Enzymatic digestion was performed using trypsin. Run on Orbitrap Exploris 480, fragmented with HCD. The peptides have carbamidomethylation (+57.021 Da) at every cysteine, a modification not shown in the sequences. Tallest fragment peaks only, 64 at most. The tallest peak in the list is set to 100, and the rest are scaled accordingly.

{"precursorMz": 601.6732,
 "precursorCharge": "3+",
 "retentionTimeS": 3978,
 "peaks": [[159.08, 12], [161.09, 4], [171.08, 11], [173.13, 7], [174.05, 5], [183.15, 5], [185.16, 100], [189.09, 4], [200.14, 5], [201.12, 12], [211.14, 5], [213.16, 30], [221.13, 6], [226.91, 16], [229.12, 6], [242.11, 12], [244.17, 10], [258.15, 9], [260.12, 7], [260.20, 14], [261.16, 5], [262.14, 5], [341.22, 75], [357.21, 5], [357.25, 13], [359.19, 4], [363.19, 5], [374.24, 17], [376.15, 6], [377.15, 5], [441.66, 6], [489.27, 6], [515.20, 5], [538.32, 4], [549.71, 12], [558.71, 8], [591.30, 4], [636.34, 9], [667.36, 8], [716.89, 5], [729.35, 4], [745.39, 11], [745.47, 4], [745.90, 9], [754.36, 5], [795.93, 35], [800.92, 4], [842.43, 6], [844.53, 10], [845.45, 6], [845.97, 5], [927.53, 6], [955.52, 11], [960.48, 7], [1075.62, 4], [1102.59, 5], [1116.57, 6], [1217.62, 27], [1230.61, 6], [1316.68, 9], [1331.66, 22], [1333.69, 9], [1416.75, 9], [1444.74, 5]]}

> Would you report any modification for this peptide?
Negative.

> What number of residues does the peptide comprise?
Length: 16 residues.

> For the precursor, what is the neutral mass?
1801.998 Da. Working: subtract the proton mass 1.00728 from the m/z, then multiply by 3.

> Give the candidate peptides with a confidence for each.
IVTGVEEGRLIFDNLK, 0.99

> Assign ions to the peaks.
185.16 → a2
213.16 → b2
258.15 → int(VTG)
260.20 → y2
357.21 → y3-NH3
374.24 → y3
377.15 → int(FDN)
489.27 → y4
538.32 → y9^2+
636.34 → y5
667.36 → y11^2+
716.89 → y12^2+
795.93 → y14^2+
1075.62 → y9
1316.68 → y11-NH3

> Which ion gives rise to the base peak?
What appears at m/z 185.16 is a2, namely the first 2 residues (IV), charge 1+, minus CO.

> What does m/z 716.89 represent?
mz=716.89; ion=y12^2+; description=the last 12 residues (VEEGRLIFDNLK), charge 2+

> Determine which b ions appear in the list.
b2.

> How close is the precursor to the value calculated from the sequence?
+2.2 ppm, based on a calculated m/z of 601.6719.